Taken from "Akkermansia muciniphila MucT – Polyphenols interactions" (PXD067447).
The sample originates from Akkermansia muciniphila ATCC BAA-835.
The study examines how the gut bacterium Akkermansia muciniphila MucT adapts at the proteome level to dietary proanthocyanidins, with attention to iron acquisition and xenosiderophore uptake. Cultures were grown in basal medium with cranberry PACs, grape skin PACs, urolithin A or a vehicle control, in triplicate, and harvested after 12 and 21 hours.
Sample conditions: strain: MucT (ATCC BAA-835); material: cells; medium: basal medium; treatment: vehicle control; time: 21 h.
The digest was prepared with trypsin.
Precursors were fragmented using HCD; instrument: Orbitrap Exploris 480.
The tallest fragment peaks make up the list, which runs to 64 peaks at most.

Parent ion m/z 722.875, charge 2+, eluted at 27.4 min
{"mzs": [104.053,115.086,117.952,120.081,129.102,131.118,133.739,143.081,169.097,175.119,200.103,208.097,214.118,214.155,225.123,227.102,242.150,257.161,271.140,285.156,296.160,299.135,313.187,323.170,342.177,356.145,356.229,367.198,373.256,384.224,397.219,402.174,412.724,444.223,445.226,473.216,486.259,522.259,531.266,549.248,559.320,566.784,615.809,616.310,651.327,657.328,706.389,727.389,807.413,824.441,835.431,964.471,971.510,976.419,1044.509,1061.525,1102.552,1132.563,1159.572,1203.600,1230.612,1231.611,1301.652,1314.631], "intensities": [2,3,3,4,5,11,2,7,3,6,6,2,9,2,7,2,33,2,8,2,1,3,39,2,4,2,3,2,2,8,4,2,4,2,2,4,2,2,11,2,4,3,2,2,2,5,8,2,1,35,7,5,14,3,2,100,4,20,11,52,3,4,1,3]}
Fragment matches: y_1 +R = 175.12 | y_3 +VV = 373.26 | y_5 +GE = 559.32 | y_6 +F = 706.39 | y_7 +E = 835.43 | y_8 +E = 964.47 | y_9 +P = 1061.53 | y_9++ = 531.27 | y_10 +A = 1132.56 | y_10++ = 566.78 | y_11 +A = 1203.60 | b_2 +IQ = 242.15 | b_3 +A = 313.19 | b_4 +A = 384.22 | y_2-NH3 = 257.16 | y_3-NH3 = 356.23 | y_9-H2O++ = 522.26 | y_12-NH3 = 1314.63 | y_12-H2O++ = 657.33 | b_2-NH3 = 225.12 | b_3-NH3 = 296.16 | b_4-NH3 = 367.20 | a_2 = 214.16 | internal AP = 169.10 | internal QA = 200.10 | internal PE = 227.10 | internal QAA = 271.14 | internal PEE = 356.15 | immonium F = 120.08
Best candidate: IQAAPEEFGEVVR
How sure: near certain, 99%
Lower-ranked matches: none found
Formula: C64H101N17O21
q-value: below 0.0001
Protein: Shikimate dehydrogenase (NADP(+)) (aroE, B2UNR8)
Protein positions: 59-71
Protein's organism: Akkermansia muciniphila
Residues the ladder does not order: I1-Q2, G9-E10
Apparently also in the isolation window: AAAAGMFPGGYFKR, charge 2, m/z 722.36; its peaks: b_2 = 143.08 | b_3 = 214.12 | b_4 = 285.16 | b_5 = 342.18 | b_6 = 473.22 | y_6 = 727.39 | y_7 = 824.44 | y_8 = 971.51 | y_9 = 1102.55 | y_10 = 1159.57 | y_11 = 1230.61 | y_12 = 1301.65